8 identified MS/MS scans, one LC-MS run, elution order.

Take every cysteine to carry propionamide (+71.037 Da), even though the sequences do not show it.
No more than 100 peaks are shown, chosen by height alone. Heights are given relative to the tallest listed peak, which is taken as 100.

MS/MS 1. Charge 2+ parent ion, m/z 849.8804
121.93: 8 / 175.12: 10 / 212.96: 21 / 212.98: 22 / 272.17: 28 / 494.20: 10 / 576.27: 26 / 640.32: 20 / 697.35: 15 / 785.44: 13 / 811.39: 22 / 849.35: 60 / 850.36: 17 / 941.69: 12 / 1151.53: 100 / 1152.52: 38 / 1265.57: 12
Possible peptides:
1. TSSASNPQDGGGPPCPR - 0.90
Peaks accounted for: y11+ = 1151.53; y11+ isotope = 1152.52; y2+ = 272.17; y11++ = 576.27; y8+ = 811.39; y5+ = 640.32; y6+ = 697.35; y12+ = 1265.57; y1+ = 175.12

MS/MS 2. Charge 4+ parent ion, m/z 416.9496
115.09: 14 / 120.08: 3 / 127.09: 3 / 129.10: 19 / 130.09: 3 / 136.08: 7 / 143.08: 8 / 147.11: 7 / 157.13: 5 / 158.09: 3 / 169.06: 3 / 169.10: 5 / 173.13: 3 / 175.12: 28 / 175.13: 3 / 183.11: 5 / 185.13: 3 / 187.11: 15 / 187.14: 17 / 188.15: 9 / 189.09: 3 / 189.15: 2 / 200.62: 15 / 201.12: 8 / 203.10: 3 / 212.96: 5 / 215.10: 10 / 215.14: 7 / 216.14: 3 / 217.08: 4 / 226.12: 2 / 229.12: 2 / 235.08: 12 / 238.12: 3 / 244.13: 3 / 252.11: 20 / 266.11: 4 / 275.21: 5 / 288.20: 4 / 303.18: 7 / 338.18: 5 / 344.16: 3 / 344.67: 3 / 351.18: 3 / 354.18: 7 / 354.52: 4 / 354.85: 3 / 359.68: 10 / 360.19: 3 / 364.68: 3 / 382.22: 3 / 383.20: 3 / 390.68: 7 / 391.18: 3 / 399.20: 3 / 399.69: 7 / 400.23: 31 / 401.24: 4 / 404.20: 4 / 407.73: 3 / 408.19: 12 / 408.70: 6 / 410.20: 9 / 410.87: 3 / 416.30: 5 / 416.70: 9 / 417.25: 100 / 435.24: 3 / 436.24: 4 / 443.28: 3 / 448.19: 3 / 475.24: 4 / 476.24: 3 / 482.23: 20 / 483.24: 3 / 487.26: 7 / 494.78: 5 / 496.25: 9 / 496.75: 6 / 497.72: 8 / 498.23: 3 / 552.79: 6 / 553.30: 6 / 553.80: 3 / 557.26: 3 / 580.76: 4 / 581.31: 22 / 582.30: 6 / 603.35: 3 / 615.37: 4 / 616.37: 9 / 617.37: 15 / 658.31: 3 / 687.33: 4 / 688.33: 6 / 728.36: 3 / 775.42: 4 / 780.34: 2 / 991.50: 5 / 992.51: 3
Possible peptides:
1. VDVEGHHYGPSSPQR - 0.99
Peaks accounted for: y3+ = 400.23; y1+ = 175.12; a2+ = 187.11; y3++ = 200.62; y11+++ = 408.19; b2+ = 215.10; b9++ = 497.72; y3++ isotope = 201.12; y2+ = 303.18; y4+ = 487.26; imm(Y) = 136.08; y3+ isotope = 401.24; b11-H2O++ = 580.76; y1-NH3+ = 158.09; y5-NH3+ = 557.26; b9++ isotope = 498.23; y3-NH3+ = 383.20; y4++ = 244.13

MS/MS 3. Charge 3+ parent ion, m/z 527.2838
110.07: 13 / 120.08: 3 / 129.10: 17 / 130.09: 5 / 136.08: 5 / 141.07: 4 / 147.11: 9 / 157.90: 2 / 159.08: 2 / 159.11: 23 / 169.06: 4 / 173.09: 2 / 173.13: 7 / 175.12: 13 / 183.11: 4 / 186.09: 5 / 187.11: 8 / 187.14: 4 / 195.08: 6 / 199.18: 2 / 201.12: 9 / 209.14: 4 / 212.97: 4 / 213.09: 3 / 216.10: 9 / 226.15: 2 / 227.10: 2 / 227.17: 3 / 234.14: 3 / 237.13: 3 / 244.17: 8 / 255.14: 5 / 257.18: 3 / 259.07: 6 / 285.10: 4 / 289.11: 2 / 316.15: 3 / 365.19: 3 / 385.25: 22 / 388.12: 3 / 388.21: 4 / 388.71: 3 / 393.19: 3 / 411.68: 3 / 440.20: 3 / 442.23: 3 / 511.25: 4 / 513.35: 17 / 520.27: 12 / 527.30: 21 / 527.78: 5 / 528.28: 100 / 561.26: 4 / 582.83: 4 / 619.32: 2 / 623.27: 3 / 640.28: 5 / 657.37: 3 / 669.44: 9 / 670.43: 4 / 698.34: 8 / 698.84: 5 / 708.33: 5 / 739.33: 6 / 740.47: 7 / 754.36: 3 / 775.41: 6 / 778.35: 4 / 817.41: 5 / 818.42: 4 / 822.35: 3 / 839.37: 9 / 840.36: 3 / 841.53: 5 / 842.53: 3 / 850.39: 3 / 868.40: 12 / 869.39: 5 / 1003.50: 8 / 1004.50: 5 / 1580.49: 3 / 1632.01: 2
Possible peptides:
1. M[+15.9949]HGGGPSVTAGVPLRK - 0.90
Peaks accounted for: y4+ = 513.35; y1-H2O+ = 129.10; imm(H) = 110.07; y6+ = 669.44; y1+ = 147.11; y7+ = 740.47; b8+ = 739.33; y1-NH3+ = 130.09; y8+ = 841.53; y12-NH3++ = 582.83; b2+ = 285.10; y6+ isotope = 670.43; y8+ isotope = 842.53; b9-H2O++ = 411.68; b9-H2O+ = 822.35; y4++ = 257.18

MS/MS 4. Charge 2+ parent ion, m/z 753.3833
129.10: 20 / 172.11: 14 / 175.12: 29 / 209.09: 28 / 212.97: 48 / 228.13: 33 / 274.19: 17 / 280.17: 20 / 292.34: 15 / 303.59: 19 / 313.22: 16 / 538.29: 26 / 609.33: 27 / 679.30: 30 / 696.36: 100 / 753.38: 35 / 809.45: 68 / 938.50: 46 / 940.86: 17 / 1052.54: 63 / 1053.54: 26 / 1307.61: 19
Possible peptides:
1. EPVQNEISATYVR - 0.99
Peaks accounted for: y6+ = 696.36; y7+ = 809.45; y9+ = 1052.54; y8+ = 938.50; p++ = 753.38; internal-VQ = 228.13; b6-H2O+ = 679.30; y1+ = 175.12; b2-H2O+ = 209.09; y5+ = 609.33; y4+ = 538.29; y9+ isotope = 1053.54; y2+ = 274.19

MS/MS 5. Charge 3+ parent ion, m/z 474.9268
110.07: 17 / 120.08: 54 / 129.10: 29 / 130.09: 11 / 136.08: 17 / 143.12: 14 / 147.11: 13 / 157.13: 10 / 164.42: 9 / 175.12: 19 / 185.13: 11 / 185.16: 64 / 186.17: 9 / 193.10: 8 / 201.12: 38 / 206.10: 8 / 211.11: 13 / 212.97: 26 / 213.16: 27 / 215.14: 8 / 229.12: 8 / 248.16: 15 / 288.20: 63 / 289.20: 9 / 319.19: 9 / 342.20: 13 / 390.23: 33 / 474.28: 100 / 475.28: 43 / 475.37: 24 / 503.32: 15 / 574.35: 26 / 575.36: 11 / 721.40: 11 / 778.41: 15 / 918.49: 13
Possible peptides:
1. VLEVGFGM[+15.9949]AIAATK - 0.99
Peaks accounted for: a2+ = 185.16; imm(F) = 120.08; internal-EV-CO = 201.12; y4+ = 390.23; y1-H2O+ = 129.10; b2+ = 213.16; y6+ = 574.35; y2+ = 248.16; y8+ = 778.41; y5+ = 503.32; b3+ = 342.20; internal-EV-H2O = 211.11; y1+ = 147.11; y7+ = 721.40; y1-NH3+ = 130.09; internal-AI = 185.13; y6+ isotope = 575.36; internal-AI-CO = 157.13; a2+ isotope = 186.17; y3+ = 319.19; internal-EV = 229.12

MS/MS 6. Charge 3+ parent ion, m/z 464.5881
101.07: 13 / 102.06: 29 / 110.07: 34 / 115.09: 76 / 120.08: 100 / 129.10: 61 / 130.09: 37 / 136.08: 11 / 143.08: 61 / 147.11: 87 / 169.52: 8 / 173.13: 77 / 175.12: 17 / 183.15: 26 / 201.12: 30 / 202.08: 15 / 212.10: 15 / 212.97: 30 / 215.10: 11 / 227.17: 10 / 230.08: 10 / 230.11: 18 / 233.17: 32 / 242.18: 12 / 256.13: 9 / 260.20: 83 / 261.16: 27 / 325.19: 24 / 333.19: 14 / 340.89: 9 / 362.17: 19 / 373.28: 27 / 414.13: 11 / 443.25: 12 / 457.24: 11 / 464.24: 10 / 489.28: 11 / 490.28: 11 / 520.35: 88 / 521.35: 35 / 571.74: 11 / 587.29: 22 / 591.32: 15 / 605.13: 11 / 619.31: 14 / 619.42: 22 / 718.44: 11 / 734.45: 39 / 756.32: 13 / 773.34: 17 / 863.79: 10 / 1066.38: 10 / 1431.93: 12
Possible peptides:
1. AASLNSNDVFILK - 0.99
Peaks accounted for: imm(F) = 120.08; y4+ = 520.35; y1+ = 147.11; y2+ = 260.20; internal-SL-CO = 173.13; a2+ = 115.09; b2+ = 143.08; y1-H2O+ = 129.10; y6+ = 734.45; y1-NH3+ = 130.09; y4+ isotope = 521.35; internal-FI-CO = 233.17; internal-SL = 201.12; internal-FI = 261.16; y3+ = 373.28; b4-H2O+ = 325.19; y5+ = 619.42; internal-DVF = 362.17; b3+ = 230.11; b8+ = 773.34; b3-H2O+ = 212.10; internal-NS = 202.08; y2-H2O+ = 242.18; internal-DV = 215.10; b5+ = 457.24; internal-IL = 227.17; internal-ND = 230.08

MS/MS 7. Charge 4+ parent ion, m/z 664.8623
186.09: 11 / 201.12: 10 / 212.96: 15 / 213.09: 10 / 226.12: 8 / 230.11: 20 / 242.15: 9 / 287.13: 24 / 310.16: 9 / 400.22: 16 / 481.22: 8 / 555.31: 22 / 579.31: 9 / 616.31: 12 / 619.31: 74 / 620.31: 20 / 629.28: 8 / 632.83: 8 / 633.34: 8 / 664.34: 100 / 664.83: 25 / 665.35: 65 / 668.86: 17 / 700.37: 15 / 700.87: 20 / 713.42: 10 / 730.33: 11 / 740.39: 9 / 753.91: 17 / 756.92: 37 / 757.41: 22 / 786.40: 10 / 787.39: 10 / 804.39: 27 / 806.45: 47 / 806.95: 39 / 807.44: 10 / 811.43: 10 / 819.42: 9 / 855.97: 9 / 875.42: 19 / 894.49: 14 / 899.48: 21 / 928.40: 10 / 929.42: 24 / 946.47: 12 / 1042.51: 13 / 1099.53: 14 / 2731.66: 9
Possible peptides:
1. TANLKEEISKGDILVVAAGQPEM[+15.9949]VK - 0.90
Peaks accounted for: y5+ = 619.31; b15++ = 806.45; b15++ isotope = 806.95; b14++ = 756.92; y7+ = 804.39; y9-NH3+ = 929.42; b3+ = 287.13; y5-CH4SO+ = 555.31; b8+ = 899.48; b13++ isotope = 700.87; y5+ isotope = 620.31; y8+ = 875.42; b4+ = 400.22; b13++ = 700.37; y9+ = 946.47; y6-NH3+ = 730.33; internal-AN = 186.09; b7+ = 786.40; y8-CH4SO+ = 811.43; internal-IS = 201.12; b16++ = 855.97; y7-CH4SO+ = 740.39; y5++ = 310.16; internal-VAA = 242.15; internal-QP = 226.12

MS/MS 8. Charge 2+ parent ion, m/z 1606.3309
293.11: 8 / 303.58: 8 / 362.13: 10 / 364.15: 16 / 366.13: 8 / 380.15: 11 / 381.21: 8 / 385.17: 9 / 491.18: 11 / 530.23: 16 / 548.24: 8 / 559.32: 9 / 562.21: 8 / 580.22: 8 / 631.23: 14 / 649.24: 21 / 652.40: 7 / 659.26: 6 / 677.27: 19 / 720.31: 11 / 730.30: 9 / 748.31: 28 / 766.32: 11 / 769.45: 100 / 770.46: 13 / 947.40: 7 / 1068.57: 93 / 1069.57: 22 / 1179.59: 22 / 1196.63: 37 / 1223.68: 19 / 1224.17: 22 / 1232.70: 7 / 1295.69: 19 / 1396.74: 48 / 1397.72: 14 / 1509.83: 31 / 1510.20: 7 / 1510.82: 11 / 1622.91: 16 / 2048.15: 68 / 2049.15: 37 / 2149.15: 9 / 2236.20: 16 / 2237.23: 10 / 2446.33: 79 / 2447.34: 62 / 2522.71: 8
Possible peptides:
1. ESYEASVPISTPAGSLLLTVQPSDPLSSPLR - 0.90
Peaks accounted for: y7+ = 769.45; y10+ = 1068.57; y24+ = 2446.33; y20+ = 2048.15; y24+ isotope = 2447.34; y13+ = 1396.74; y20+ isotope = 2049.15; y11+ = 1196.63; y14+ = 1509.83; b7-H2O+ = 748.31; y10+ isotope = 1069.57; y11-NH3+ = 1179.59; b6-H2O+ = 649.24; y12+ = 1295.69; y24++ = 1223.68; y22+ = 2236.20; internal-YEA = 364.15; y15+ = 1622.91; y7+ isotope = 770.46; b4-H2O+ = 491.18; b7+ = 766.32; b3+ = 380.15; b3-H2O+ = 362.13; y21+ = 2149.15; y5+ = 559.32; b5-H2O+ = 562.21; internal-YE = 293.11; b5+ = 580.22

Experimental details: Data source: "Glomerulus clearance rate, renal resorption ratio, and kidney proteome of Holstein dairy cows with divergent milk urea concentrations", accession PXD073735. The sample is from Bos taurus. Conditions of this sample: strain: German Holstein; material: kidney cortex and medulla; medium: total mixed ration, 15% crude protein. Proteolytic enzyme: trypsin. Acquisition instrument: Q Exactive HF.